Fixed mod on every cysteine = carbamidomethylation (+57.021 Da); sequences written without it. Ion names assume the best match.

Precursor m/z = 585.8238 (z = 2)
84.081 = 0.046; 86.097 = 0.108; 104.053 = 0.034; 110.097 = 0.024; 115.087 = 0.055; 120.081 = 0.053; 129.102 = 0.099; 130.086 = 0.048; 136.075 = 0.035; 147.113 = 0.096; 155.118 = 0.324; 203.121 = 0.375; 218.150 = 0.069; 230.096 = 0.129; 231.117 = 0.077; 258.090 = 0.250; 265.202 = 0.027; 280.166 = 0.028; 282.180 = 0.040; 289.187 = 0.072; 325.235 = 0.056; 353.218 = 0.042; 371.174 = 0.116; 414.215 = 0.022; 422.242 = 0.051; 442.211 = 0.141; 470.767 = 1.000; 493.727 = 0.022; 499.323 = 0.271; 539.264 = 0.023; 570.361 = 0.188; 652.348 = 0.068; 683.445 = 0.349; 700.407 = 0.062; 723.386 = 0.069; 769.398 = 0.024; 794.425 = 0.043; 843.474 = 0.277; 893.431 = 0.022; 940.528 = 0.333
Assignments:
y1: 147.113
y2: 218.150
y3: 289.187
y5: 499.323
y6: 570.361
y7: 683.445
y8: 843.474
y8^2: 422.242
y9: 940.528
y9^2: 470.767
b2: 231.117
y1-18: 129.102
y1-17: 130.086
a2: 203.121
int. PC-28: 230.096
int. PC: 258.090
int. LAP: 282.180
int. APIA: 353.218
int. PCL: 371.174
int. PCLA: 442.211
int. PCLAP: 539.264
int. PCLAPI: 652.348
imm K-17: 84.081
imm L/I: 86.097
imm M: 104.053
Potential peptides:
1. VMPCLAPIAAK, 0.99
Backbone bonds with an ion: 8 of 10; Source protein: MAX gene-associated protein (MGA, Q8IWI9); Protein positions: 3010-3020; Taxon: Homo sapiens; Order not fixed by the main ion series: V1-M2, P7-I8

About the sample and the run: Sampled organism(s): Homo sapiens. Sample details: strain: U2OS; treatment: untreated; time: 0 h; extract: His10-SUMO-2 conjugate purification (denaturing). Digestion: trypsin. Which fragmentation method? HCD.